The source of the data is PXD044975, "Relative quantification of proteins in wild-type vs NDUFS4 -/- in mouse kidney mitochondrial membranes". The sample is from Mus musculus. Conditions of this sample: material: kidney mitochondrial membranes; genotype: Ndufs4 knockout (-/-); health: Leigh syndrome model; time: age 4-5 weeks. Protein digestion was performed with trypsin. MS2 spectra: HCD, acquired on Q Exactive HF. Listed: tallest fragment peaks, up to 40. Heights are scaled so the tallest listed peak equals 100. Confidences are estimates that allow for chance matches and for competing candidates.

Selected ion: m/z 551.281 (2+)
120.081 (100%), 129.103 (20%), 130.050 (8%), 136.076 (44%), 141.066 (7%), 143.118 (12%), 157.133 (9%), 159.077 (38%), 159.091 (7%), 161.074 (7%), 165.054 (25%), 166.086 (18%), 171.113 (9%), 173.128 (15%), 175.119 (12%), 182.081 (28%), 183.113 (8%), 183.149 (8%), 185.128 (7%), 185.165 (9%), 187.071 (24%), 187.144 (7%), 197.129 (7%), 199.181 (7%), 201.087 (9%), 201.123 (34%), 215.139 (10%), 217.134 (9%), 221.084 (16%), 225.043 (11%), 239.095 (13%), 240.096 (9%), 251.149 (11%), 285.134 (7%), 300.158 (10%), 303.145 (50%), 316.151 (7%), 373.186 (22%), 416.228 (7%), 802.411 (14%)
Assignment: DALSDLALHF [99%]
Calculated mass: 1100.5502 Da
Share of listed intensity explained: 41%
Backbone bonds with an ion: 5 of 9
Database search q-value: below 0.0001
Protein match: T-complex protein 1 subunit delta (Cct4, P80315)
Location: 307-316
Neutral mass: 1100.547 Da
Order not shown by the fragments: D1-A2, S4-A7
Fragment assignments:
- immonium F, 120.081
- a2, 159.077
- y1, 166.086
- b2, 187.071
- y2-H2O, 285.134
- b3, 300.158
- y2, 303.145
- internal LSD, 316.151
- y3, 416.228
- y7, 802.411